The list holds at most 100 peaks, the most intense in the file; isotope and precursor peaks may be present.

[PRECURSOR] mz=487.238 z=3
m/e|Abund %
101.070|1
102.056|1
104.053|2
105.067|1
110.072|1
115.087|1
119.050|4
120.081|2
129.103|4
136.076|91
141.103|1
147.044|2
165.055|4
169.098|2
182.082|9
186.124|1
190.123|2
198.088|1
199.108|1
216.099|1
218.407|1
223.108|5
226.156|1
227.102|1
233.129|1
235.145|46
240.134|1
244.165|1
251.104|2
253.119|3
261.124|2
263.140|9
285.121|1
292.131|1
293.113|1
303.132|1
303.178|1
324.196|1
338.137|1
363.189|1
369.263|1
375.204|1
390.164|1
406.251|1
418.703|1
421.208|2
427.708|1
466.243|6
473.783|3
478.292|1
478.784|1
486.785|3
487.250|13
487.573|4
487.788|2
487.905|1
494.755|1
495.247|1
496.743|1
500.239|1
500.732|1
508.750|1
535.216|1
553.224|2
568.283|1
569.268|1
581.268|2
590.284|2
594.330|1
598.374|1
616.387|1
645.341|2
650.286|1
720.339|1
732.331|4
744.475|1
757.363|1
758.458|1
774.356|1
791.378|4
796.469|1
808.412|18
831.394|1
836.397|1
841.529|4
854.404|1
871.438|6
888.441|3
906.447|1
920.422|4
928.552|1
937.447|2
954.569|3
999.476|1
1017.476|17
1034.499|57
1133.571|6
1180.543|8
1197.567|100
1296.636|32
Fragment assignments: 182.082: y1 +Y; 466.243: y3 +RQ; 581.268: y4 +D; 808.412: y6 +AR; 937.447: y7 +E; 1034.499: y8 +P; 1197.567: y9 +Y; 1296.636: y10 +V; 263.140: b2 +YV; 292.131: y2-H2O; 293.113: y2-NH3; 720.339: y5-NH3; 791.378: y6-NH3; 920.422: y7-NH3; 1017.476: y8-NH3; 508.750: y8-H2O^2; 1180.543: y9-NH3; 590.284: y9-H2O^2; 235.145: a2; 199.108: int. PE-CO; 227.102: int. PE; 233.129: int. YP-CO; 261.124: int. YP; 390.164: int. YPE; 569.268: int. PEARD; 101.070: Imm-Q; 102.056: Imm-E; 136.076: Imm-Y
Putative peptide: YVYPEARDRQY
Confidence: 0.99
Modified residues: none | Theoretical neutral mass: 1458.6892 Da | Share of listed intensity explained: 78% | Cleavages seen: 8 of 10 | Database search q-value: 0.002 | Source protein: Calcium uniporter protein, mitochondrial (MCU, Q8NE86) | Position in protein: 289-299 | Species: Homo sapiens | Measured neutral mass: 1458.692 Da

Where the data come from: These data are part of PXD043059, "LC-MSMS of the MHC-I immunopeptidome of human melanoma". Source organism: Homo sapiens. Recorded for this sample: extract: MHC class I immunoprecipitated peptides. Protease digestion: not performed. Tandem mass spectra were obtained on orbitrap.